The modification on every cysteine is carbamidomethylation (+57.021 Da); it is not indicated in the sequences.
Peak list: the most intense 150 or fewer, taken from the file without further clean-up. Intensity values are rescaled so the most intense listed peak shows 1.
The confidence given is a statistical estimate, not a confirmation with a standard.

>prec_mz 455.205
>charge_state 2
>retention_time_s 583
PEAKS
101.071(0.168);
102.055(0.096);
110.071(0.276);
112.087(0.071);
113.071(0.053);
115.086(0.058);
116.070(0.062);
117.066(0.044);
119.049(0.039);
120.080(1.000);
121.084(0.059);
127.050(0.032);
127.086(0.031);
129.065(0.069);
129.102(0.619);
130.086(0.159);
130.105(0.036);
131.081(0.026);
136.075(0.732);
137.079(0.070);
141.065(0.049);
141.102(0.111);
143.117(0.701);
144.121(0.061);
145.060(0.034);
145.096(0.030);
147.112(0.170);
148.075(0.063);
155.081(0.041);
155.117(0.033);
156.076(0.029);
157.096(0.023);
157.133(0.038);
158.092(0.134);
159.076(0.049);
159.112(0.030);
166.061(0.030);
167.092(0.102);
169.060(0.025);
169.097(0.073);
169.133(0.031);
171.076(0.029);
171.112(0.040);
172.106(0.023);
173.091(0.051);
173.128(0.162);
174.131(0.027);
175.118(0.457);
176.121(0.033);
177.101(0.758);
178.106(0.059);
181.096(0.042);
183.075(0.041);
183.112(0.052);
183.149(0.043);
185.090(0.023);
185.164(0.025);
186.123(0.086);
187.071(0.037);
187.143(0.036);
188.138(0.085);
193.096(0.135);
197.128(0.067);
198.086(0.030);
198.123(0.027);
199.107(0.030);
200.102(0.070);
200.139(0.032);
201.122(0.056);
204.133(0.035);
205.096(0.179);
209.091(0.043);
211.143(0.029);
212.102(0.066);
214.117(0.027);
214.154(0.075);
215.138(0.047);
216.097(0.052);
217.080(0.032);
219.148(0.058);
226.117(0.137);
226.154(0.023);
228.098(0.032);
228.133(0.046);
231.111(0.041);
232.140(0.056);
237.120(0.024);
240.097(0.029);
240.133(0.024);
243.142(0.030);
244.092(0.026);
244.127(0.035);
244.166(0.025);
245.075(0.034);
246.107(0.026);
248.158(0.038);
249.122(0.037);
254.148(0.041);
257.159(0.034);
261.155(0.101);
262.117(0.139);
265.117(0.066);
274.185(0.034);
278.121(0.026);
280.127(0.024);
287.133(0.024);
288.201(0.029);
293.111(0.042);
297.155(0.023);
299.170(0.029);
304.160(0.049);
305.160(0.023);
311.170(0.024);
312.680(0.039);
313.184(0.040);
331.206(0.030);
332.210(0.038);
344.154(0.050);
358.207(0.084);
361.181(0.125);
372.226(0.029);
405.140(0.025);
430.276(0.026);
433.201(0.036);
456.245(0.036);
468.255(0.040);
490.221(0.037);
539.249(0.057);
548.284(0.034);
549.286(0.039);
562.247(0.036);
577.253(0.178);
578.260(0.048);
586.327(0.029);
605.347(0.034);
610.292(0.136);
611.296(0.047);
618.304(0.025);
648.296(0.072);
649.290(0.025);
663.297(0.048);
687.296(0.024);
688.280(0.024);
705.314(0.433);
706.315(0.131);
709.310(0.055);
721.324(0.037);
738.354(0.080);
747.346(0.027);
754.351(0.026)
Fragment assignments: 175.118 y1, 304.160 y2, 361.181 y3, 490.221 y4, 577.253 y5, 648.296 y6, 705.314 y7, 205.096 b2, 262.117 b3, 158.092 y1-NH3, 287.133 y2-NH3, 344.154 y3-NH3, 280.127 y5-H2O²⁺, 687.296 y7-H2O, 688.280 y7-NH3, 177.101 a2, 198.086 int GAS-H2O, 216.097 int GAS, 102.055 imm. E, 112.087 imm. R-NH3, 120.080 imm. F, 121.084 imm. F M+1, 176.121 y1 M+1, 178.106 a2 M+1, 305.160 y2 M+1, 578.260 y5 M+1, 706.315 y7 M+1
Top hit: GFGASEGER (prob. 99%)
Formula: C37H56N12O15; Share of listed intensity explained: 35%; Bonds covered: 7 of 8; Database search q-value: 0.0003; Neutral mass: 908.395 Da; Residues whose order the peaks leave open: G1-F2

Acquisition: The peptides result from digestion with trypsin. The peptide ions were fragmented by HCD; the mass spectrometer was Q Exactive HF.